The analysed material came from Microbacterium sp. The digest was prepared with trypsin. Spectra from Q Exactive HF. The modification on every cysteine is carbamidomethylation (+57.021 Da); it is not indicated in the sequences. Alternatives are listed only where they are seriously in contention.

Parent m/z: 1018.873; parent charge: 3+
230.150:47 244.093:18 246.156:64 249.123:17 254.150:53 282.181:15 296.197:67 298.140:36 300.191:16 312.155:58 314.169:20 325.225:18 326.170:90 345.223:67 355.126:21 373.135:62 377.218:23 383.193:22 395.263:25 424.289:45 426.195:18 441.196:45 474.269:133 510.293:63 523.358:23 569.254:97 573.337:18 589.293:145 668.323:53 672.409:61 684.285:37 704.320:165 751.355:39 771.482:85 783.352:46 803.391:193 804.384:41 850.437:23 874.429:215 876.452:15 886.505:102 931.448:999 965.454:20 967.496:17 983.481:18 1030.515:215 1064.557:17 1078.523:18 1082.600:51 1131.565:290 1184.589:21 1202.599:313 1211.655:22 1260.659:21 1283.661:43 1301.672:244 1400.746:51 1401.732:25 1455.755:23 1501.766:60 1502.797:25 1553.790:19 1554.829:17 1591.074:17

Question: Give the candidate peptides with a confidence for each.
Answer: FTKPVVVDPVEGADVTVVATVGAVDDEVAR
Probability correct: 0.99

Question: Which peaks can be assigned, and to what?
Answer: 931.45 (y9), 1202.60 (y12), 1131.57 (y11), 1301.67 (y13), 1030.52 (y10), 874.43 (y8), 803.39 (y7), 704.32 (y6), 589.29 (y5), 474.27 (b4), 886.51 (b8), 569.25 (internal PVEGAD), 326.17 (internal PVE), 771.48 (b7), 345.22 (y3), 296.20 (internal PVV), 246.16 (y2), 510.29 (internal PVVVD), 373.14 (internal EGAD), 672.41 (b6), 1501.77 (y15), 312.16 (internal VDP), 1400.75 (y14), 230.15 (internal TK), 441.20 (internal DPVE), 424.29 (internal KPVV), 1283.66 (y13-18), 395.26 (internal PVVV), 377.22 (b3), 1211.66 (b11), 383.19 (internal PVEG), 1184.59 (y12-18), 314.17 (internal VVD), 573.34 (b5), 244.09 (internal GAD), 325.23 (internal KPV), 249.12 (b2), 300.19 (internal VTV), 282.18 (internal VTV-18)

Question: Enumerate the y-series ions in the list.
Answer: y2, y3, y5, y6, y7, y8, y9, y10, y11, y12, y13, y14 and y15.

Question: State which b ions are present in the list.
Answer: b2, b3, b4, b5, b6, b7, b8 and b11.

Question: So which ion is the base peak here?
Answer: Ion: y9. m/z: 931.448. Corresponds to the last 9 residues (GAVDDEVAR), charge 1+.